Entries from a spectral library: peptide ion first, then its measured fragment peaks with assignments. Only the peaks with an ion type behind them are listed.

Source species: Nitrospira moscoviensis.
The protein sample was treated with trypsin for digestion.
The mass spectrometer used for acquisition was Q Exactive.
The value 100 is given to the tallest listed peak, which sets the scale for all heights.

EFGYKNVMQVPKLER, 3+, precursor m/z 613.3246
136.076 69 imm Y
158.093 4 y1-NH3
169.133 5 int. VP-CO
175.119 45 y1
186.124 9 int. NV-CO
197.129 5 int. VP
200.139 6 int. QV-CO
214.119 10 int. NV
226.156 10 int. PK
228.135 5 int. QV
249.126 25 a2
259.108 12 b2-H2O
260.108 7 int. MQ
292.167 4 int. YK
304.162 12 y2
321.701 14 y5(2+)
339.241 5 int. PKL
342.216 4 int. KNV
417.246 20 y3
545.341 12 y4
625.369 7 y5-NH3
642.395 100 y5
739.336 4 b6
741.465 15 y6
820.402 10 b7-H2O
821.392 10 b7-NH3
823.433 4 b14-H2O(2+)
838.411 4 b7
869.520 12 y7
951.438 4 b8-H2O
969.452 6 b8
1000.562 9 y8
1099.622 4 y9
Conf.: 90%